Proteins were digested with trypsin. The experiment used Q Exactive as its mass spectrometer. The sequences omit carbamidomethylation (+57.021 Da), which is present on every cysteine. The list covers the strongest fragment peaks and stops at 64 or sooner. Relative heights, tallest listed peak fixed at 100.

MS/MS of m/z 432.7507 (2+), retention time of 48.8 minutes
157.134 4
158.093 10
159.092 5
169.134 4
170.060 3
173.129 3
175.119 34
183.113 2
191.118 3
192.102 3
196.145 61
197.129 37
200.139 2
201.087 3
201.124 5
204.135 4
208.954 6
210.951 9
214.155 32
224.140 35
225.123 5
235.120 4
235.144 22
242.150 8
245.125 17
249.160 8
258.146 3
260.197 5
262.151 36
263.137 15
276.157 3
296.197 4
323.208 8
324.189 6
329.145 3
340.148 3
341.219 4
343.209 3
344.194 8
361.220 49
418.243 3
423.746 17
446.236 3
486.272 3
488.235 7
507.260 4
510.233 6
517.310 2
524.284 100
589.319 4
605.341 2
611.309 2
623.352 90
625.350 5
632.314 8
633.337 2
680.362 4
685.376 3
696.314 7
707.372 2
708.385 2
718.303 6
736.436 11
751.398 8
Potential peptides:
#1 QLVYVSR, almost certain
Chemical formula: C39H65N11O11; Theoretical neutral mass: 863.4865 Da; Precursor error: +0.4 ppm; Intensity explained: 67%; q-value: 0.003
Ions assigned: 175.119 is y1 +R, 262.151 is y2 +S, 361.220 is y3 +V, 524.284 is y4 +Y, 623.352 is y5 +V, 736.436 is y6 +L, 242.150 is b2 +QL, 341.219 is b3 +V, 158.093 is y1-NH3, 245.125 is y2-NH3, 343.209 is y3-H2O, 344.194 is y3-NH3, 507.260 is y4-NH3, 605.341 is y5-H2O, 224.140 is b2-H2O, 225.123 is b2-NH3, 323.208 is b3-H2O, 324.189 is b3-NH3, 486.272 is b4-H2O, 214.155 is a2, 423.746 is p-H2O(2+), 235.144 is int VY-CO, 263.137 is int VY